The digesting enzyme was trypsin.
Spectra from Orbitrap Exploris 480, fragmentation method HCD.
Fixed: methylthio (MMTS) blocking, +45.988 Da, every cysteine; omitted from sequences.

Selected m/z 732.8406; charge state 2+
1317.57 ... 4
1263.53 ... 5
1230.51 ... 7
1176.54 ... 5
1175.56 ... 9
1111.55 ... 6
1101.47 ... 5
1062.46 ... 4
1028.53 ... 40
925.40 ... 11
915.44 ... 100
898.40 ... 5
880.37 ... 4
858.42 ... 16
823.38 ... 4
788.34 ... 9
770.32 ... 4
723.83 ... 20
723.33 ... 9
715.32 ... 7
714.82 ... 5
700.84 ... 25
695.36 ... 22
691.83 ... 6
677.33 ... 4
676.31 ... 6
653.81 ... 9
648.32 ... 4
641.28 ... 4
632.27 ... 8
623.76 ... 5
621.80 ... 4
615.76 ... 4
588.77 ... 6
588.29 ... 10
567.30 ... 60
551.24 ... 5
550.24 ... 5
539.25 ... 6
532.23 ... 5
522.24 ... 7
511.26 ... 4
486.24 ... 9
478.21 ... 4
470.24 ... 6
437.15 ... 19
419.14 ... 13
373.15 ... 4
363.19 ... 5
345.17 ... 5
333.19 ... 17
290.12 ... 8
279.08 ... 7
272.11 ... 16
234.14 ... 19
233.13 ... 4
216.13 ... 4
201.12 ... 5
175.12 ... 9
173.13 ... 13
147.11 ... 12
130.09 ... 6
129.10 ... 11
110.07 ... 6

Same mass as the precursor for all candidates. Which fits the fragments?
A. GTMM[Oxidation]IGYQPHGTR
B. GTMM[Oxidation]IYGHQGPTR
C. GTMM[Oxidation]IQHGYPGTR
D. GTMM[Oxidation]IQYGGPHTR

A

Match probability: 0.99
Peak assignments:
915.44	y8
567.30	y5
1028.53	y9
700.84	precursor-CH4SO++
695.36	y6
723.83	precursor-H2O++
437.15	b4
333.19	y3
858.42	y7
272.11	b3-H2O
419.14	b4-H2O
588.29	y10++
486.24	b5-CH4SO
175.12	y1
653.81	y11++
1175.56	y10
290.12	b3
279.08	int. MM[Oxidation]
522.24	a5
470.24	y4
110.07	Imm-H
550.24	b5
532.23	b5-H2O
373.15	b4-CH4SO
621.80	y11-CH4SO++
880.37	b8-H2O
770.32	b7